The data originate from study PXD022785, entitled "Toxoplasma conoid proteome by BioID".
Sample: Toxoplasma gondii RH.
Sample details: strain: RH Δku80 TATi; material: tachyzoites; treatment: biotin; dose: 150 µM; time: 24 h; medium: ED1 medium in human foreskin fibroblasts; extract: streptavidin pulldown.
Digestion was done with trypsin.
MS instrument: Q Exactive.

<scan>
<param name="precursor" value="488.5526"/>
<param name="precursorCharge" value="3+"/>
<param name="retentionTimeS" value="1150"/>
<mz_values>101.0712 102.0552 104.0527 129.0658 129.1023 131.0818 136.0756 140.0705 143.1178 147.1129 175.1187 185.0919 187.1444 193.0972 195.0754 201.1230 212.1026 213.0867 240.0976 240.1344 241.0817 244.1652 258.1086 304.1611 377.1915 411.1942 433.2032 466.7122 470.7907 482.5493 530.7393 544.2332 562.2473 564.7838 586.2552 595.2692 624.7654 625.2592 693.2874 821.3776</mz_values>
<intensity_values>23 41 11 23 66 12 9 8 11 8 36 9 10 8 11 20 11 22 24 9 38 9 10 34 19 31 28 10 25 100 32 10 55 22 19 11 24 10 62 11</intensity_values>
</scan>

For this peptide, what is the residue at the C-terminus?
Arginine, R.

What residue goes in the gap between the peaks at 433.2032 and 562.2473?
Gap of 129.0441 observed, consistent with residue mass 129.0426 for glutamate (E).

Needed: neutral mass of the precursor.
1462.636 Da, found by subtracting 1.00728 from the m/z and multiplying the difference by 3.

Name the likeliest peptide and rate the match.
QEEQQKMEEER
Certainty: confident, 99%

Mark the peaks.
101.0712 a1+ | 102.0552 immonium E | 104.0527 immonium M | 175.1187 y1+ | 240.0976 b2-H2O+ | 241.0817 b2-NH3+ | 258.1086 b2+ | 304.1611 y2+ | 411.1942 y6++ | 433.2032 y3+ | 466.7122 y7-NH3++ | 482.5493 precursor-H2O+++ | 530.7393 y8-NH3++ | 544.2332 y4-H2O+ | 562.2473 y4+ | 625.2592 b5-H2O+ | 693.2874 y5+ | 821.3776 y6+

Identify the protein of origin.
Eukaryotic translation initiation factor 3 subunit 10, putative (BN1205_047740, B9PUT9), residues 612 to 622.

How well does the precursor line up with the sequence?
Calculation gives m/z 488.5526, hence an error of +0.1 ppm.

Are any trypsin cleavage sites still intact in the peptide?
The peptide has 1, after K6.